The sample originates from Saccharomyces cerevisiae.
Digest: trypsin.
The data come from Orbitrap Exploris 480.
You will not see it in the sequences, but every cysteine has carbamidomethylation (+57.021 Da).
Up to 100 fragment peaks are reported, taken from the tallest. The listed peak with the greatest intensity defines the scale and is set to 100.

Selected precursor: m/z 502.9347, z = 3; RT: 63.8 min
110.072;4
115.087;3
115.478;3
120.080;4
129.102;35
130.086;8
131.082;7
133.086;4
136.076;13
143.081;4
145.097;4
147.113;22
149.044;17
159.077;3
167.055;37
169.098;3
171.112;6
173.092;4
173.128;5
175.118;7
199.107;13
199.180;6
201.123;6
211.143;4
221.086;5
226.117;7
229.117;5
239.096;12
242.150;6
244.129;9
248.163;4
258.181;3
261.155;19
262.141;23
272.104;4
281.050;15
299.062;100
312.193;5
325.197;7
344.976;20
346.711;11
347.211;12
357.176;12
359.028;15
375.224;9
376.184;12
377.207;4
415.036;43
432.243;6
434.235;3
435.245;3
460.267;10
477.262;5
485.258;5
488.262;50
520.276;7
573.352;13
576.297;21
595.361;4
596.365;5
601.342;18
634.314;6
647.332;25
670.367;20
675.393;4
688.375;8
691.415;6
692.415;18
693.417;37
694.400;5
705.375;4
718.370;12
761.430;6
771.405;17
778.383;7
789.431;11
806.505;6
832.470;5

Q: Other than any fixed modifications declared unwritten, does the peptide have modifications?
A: Negative.

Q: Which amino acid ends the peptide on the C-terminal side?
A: Lysine, symbol K.

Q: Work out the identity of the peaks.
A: 147.11 y1, 261.16 y2, 131.08 y2++, 376.18 y3, 576.30 y5, 647.33 y6, 718.37 y7, 325.20 b3, 488.26 b4, 601.34 b5, 688.38 b6, 789.43 b7, 129.10 y1-H2O, 130.09 y1-NH3, 244.13 y2-NH3, 670.37 b6-H2O, 771.41 b7-H2O, 460.27 a4, 573.35 a5, 761.43 a7, 136.08 immonium Y

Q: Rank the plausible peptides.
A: RPAYISTAASIDNK [very strong, 99%]

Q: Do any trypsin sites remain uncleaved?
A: None.